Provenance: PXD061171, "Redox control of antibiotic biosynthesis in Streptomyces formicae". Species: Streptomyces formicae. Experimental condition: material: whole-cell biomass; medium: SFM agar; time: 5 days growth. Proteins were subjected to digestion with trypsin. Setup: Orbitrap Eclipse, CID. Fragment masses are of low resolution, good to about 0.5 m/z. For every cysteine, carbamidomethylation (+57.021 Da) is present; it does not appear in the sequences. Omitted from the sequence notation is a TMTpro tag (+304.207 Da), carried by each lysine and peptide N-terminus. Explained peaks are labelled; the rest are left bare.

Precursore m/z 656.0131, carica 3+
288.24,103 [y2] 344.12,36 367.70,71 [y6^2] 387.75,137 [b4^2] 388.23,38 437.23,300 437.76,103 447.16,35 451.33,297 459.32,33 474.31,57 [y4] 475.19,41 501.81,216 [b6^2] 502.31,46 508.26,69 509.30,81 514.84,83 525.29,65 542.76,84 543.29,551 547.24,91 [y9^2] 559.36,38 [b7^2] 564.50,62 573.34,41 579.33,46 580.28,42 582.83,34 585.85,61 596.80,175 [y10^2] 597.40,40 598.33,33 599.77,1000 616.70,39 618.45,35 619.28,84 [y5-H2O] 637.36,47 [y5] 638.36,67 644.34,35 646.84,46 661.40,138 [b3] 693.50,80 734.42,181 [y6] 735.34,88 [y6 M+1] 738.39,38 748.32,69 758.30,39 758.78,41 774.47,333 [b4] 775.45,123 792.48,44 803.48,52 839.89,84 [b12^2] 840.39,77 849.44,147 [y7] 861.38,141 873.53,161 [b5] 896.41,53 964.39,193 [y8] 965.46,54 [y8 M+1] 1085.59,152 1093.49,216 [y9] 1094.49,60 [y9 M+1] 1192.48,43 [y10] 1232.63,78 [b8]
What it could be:
* GLWIVEDDPYGELR, firm
Formula: C84[13C]7H137N19[15N]2O27
Error: +0.3 ppm
Source protein: Aromatic-amino-acid aminotransferase (KY5_4552, A0A291QCQ6)
Position in protein: 202-215
Organism: Streptomyces formicae